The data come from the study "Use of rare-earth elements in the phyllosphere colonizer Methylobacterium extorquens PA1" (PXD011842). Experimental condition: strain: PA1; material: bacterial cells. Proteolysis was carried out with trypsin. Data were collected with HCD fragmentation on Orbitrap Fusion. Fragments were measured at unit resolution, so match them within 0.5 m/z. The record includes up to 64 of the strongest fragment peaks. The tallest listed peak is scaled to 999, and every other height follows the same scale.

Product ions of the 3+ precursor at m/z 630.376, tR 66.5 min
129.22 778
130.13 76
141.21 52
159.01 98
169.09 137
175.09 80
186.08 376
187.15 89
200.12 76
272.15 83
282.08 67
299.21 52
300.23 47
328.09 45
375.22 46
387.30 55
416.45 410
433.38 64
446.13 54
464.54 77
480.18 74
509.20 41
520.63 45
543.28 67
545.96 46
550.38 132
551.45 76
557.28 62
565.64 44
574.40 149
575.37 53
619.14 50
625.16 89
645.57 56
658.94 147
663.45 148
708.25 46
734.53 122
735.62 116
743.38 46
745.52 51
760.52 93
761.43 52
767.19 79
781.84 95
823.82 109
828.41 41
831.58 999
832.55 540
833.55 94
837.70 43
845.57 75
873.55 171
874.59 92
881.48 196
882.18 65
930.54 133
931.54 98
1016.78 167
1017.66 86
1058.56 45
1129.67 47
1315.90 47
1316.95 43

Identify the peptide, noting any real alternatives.
KAQFVWLGKPAIYLVR (0.99)

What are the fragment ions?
{"159.01": "immonium W", "175.09": "y1", "200.12": "b2", "387.30": "y3", "416.45": "y7++", "550.38": "y4", "565.64": "y10++", "574.40": "b5", "575.37": "b5 M+1", "645.57": "y5-H2O", "663.45": "y5", "708.25": "y12++", "734.53": "y6", "760.52": "b6", "761.43": "b6 M+1", "781.84": "y13++", "831.58": "y7", "832.55": "y7 M+1", "873.55": "b7", "874.59": "b7 M+1", "881.48": "y15++", "930.54": "b8", "931.54": "b8 M+1", "1016.78": "y9", "1017.66": "y9 M+1", "1058.56": "b9", "1129.67": "y10", "1315.90": "y11", "1316.95": "y11 M+1"}

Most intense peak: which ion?
The peak at m/z 831.58 belongs to y7, i.e. the last 7 residues (PAIYLVR), charge 1+.

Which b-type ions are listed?
b2, b5, b6, b7, b8 and b9.